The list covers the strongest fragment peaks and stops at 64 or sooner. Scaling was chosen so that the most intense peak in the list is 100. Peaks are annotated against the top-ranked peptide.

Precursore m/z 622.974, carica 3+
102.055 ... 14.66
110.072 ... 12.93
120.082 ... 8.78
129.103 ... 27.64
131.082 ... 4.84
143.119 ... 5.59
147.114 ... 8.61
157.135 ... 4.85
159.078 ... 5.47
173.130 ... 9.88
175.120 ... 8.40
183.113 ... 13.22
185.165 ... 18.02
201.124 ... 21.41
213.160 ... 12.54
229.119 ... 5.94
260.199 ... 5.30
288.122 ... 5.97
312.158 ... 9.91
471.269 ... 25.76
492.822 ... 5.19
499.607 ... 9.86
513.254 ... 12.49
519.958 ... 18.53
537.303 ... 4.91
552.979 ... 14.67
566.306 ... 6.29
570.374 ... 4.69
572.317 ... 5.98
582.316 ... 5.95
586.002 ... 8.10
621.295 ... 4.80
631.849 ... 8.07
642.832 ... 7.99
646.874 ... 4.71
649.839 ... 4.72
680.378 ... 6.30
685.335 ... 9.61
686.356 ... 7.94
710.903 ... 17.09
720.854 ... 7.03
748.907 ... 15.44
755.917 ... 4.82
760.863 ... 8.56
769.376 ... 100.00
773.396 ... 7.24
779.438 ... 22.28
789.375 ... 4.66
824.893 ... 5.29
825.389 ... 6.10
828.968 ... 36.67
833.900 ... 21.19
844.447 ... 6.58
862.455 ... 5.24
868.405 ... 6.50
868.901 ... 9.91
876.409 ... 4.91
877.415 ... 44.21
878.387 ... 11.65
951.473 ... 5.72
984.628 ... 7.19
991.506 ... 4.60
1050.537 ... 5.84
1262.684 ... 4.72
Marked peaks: 175.120 y1, 471.269 y4, 572.317 y5, 686.356 y6, 773.396 y7, 991.506 y9, 621.295 y11²⁺, 685.335 y12²⁺, 720.854 y13²⁺, 769.376 y14²⁺, 513.254 y14³⁺, 833.900 y15²⁺, 877.415 y16²⁺, 201.124 b2, 876.409 b8, 760.863 y14-NH3²⁺, 824.893 y15-H2O²⁺, 825.389 y15-NH3²⁺, 868.405 y16-H2O²⁺, 868.901 y16-NH3²⁺, 183.113 b2-H2O, 312.158 b3-H2O, 173.130 a2, 131.082 internal AS-CO, 159.078 internal AS, 102.055 imm E, 120.082 imm F
Proposed sequence: LSEPAQEVFASNTPAQR with a sodium ion in place of a proton (+21.982 Da) (unlocalised)
Reliability: 90%
Runners-up: none found
Protein match: Sulphite reductase, subunit A (DEACI_4025, A0A8S0WIA2)
Position in protein: 341-357
Organism: Acididesulfobacillus acetoxydans
Precursor neutral mass: 1865.900 Da

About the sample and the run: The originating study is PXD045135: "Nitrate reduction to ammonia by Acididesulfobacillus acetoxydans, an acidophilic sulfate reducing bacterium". The sample is from Acididesulfobacillus acetoxydans. Digest: trypsin. Instrument used: Orbitrap Exploris 480. Fragmentation used: HCD.